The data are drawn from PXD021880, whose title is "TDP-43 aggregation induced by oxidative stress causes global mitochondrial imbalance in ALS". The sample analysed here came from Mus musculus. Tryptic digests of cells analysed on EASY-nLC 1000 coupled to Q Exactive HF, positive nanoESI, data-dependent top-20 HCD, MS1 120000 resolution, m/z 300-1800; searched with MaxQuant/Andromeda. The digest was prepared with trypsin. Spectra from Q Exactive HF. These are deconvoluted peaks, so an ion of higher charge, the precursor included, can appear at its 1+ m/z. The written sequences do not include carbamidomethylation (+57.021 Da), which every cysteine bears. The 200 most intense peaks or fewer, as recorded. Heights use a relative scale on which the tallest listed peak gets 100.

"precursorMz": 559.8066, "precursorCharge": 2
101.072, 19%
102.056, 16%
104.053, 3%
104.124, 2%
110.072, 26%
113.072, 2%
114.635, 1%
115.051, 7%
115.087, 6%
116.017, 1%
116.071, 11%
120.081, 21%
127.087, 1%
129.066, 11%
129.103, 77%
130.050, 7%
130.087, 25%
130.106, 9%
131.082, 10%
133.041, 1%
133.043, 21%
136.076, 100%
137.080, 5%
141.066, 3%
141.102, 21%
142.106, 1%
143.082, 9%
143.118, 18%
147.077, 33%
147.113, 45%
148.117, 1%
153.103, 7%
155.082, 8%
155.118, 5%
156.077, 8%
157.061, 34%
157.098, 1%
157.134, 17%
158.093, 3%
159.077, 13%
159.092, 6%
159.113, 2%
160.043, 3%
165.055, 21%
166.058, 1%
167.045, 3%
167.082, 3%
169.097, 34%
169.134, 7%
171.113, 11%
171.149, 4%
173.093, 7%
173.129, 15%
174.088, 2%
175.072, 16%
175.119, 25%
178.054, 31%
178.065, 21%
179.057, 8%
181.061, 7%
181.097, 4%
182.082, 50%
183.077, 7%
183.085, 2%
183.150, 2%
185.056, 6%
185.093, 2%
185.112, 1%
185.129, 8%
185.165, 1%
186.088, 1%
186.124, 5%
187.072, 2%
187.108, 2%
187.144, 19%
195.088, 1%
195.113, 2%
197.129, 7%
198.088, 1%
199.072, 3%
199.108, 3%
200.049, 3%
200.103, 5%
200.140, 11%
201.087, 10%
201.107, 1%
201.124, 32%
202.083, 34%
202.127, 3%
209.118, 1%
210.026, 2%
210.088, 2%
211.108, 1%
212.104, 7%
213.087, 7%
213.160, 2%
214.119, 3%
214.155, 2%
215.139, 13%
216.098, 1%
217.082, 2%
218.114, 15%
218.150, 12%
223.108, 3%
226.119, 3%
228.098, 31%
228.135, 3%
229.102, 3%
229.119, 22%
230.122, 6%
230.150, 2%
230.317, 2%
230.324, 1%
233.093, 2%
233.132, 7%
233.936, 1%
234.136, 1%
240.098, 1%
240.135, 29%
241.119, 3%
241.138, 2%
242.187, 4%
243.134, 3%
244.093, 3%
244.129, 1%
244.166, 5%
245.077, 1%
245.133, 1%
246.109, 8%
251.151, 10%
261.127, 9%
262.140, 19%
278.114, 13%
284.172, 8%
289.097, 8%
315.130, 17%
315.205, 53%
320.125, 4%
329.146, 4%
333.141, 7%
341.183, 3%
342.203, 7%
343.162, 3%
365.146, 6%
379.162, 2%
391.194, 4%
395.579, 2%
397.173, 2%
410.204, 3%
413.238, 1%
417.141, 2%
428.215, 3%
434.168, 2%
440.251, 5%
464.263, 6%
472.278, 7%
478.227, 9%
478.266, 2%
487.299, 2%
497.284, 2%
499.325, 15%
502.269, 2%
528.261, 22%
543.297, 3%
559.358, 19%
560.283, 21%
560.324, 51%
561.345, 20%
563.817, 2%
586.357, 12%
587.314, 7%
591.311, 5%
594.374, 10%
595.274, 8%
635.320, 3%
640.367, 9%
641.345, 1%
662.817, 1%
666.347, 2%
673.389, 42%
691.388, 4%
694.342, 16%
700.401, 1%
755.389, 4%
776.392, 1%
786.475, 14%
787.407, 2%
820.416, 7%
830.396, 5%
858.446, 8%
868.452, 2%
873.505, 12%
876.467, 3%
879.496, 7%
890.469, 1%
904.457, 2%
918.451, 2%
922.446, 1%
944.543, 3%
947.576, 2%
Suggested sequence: SSASLSSPALAK (high, 99%)
Molecular formula: C47H83N13O18 | Precursor error: +0.7 ppm | Share of listed intensity explained: 26% | Bonds covered: 8 of 11 | Observed mass: 1117.599 Da
Fragment assignments:
147.113	y1
218.150	y2
499.325	y5
586.357	y6
673.389	y7
786.475	y8
873.505	y9
944.543	y10
175.072	b2
246.109	b3
333.141	b4
129.103	y1-H2O
130.087	y1-NH3
200.140	y2-H2O
201.124	y2-NH3
464.263	y10-NH3^2
157.061	b2-H2O
228.098	b3-H2O
315.130	b4-H2O
428.215	b5-H2O
147.077	a2
218.114	a3
343.162	int(SSPA)
130.106	y1-H2O+i
148.117	y1+i
202.127	y2-NH3+i
229.102	b3-H2O+i